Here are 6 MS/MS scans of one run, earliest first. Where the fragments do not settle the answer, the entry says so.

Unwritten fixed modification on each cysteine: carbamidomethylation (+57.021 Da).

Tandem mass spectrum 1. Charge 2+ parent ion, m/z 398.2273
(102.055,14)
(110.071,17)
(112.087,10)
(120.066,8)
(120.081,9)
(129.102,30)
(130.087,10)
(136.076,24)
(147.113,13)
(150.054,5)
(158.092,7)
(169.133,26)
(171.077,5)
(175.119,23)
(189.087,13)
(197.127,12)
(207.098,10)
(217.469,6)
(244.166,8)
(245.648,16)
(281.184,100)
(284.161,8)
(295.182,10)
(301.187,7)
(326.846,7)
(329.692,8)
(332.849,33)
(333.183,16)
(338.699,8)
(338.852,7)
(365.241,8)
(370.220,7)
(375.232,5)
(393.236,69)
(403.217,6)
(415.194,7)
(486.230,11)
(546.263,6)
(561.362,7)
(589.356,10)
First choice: RVHPVST - 85%
Peak annotations:
mz,ion
102.055,y1-H2O+
110.071,imm. H
112.087,imm. R-NH3
120.066,y1+
189.087,y2-H2O+
207.098,y2+
245.648,b4++
284.161,internal PVS
295.182,b5++
329.692,b6-H2O++
338.699,b6++
365.241,a3+
375.232,b3-H2O+
393.236,b3+
403.217,y4+
561.362,a5+
589.356,b5+

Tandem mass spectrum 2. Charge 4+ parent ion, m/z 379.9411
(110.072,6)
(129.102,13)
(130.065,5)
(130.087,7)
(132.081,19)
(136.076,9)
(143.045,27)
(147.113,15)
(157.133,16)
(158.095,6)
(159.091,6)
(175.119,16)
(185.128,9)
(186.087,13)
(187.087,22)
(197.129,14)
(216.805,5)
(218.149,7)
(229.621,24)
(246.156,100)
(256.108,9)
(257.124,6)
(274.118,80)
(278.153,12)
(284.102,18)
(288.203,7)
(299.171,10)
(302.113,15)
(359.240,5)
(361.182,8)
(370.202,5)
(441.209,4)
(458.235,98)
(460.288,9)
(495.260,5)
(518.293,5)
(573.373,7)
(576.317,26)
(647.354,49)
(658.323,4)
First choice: TVWARCPN[+0.9840]GDLAR - 20%; TVWARCPNGDLAR as its M+1 isotope - 15%; PVGDGAQPM[+15.9949]AAMGGLK as its M+1 isotope - 10%
Peak annotations under the best match:
mz,ion
158.095,y1-NH3+
159.091,imm. W
175.119,y1+
246.156,y2+
359.240,y3+
458.235,b4+

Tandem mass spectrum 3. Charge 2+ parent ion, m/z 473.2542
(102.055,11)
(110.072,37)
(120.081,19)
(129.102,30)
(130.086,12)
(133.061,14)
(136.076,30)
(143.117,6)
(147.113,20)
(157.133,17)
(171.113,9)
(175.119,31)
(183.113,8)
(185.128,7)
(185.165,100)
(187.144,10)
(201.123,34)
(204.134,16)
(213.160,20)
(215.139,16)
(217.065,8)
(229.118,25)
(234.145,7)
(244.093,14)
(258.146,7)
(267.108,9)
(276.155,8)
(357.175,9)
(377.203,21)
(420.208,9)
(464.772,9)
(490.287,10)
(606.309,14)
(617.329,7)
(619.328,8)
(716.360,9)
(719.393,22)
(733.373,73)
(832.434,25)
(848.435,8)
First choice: KEAEELAR - 45%
Peak annotations:
mz,ion
102.055,imm. E
175.119,y1+
258.146,b2+
617.329,y5+

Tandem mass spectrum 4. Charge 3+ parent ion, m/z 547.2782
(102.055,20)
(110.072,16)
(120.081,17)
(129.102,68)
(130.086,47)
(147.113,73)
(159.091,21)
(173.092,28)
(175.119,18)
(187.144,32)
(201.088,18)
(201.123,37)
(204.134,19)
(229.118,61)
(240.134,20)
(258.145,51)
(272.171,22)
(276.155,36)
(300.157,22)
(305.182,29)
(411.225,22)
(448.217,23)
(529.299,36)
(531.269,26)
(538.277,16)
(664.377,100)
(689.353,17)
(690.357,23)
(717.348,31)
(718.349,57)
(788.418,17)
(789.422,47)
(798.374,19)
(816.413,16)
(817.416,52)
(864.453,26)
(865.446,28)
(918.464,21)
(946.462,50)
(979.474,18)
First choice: TLPHQPAPPDAGPGER - 60%; TRLGSASEFRDSQGK as its M+1 isotope - 15%
Peak annotations under the best match:
mz,ion
102.055,imm. E
110.072,imm. H
175.119,y1+
187.144,a2+
448.217,y9++
798.374,y8+

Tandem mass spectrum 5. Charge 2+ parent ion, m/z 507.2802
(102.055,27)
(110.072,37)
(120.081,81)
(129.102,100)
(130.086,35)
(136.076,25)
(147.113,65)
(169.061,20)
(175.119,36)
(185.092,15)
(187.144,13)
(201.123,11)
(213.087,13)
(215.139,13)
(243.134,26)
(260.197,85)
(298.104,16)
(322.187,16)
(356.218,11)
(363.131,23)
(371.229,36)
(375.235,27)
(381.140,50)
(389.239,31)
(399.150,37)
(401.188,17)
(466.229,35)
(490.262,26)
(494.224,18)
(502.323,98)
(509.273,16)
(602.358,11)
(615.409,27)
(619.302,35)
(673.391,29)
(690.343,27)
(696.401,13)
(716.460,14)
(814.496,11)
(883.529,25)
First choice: EGE[-18.0106]TIIELK - 55%; E[-18.0106]GETIIELK - 30%
Peak annotations under the best match:
mz,ion
102.055,a1+
129.102,y1-H2O+
130.086,y1-NH3+
147.113,y1+
169.061,b2-H2O+
185.092,internal E[-18.0106]T-CO
187.144,internal TI-CO
213.087,internal E[-18.0106]T
215.139,internal TI
243.134,internal IE
260.197,y2+
298.104,b3+
356.218,internal IIE
371.229,y3-H2O+
381.140,b4-H2O+
389.239,y3+
399.150,b4+
494.224,b5-H2O+
502.323,y4+
615.409,y5+
716.460,y6+

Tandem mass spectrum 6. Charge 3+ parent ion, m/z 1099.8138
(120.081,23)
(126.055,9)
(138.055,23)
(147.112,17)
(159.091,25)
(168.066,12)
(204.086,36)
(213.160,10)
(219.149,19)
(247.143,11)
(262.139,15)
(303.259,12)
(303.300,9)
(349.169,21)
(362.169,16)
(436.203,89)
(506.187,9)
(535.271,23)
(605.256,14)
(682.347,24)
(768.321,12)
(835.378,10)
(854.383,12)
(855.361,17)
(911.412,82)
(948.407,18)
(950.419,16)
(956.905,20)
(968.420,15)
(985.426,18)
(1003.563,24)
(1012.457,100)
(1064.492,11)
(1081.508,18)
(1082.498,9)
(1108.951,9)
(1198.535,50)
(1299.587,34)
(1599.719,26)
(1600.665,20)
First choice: VFDAGDYSLLCSGPSEN[+0.9840]GQTWTGGDFVSSDK - 90%
Peak annotations:
mz,ion
120.081,imm. F
147.112,y1+
159.091,imm. W
219.149,a2+
247.143,b2+
262.139,y2+
349.169,y3+
362.169,b3+
436.203,y4+
535.271,y5+
605.256,b6+
682.347,y6+
768.321,b7+
854.383,y8+
855.361,b8+
911.412,y9+
948.407,y18-NH3++
950.419,b9-H2O+
956.905,y18++
968.420,b9+
985.426,y19++
1012.457,y10+
1081.508,b10+
1108.951,y21++
1198.535,y11+
1299.587,y12+
1599.719,y15+

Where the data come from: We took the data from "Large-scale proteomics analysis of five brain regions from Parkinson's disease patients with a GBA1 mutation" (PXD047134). This one is from Homo sapiens. Non-targeted proteomics of post-mortem brain tissue from Parkinson's disease patients with a GBA1 mutation, idiopathic Parkinson's disease patients and matched controls. The study asks how protein levels and pathways differ between these groups across five brain regions. The sample: material: brain tissue; clinical group: idiopathic Parkinson's disease. The proteins had been digested by trypsin. Fragmentation: HCD; instrument: Q Exactive HF.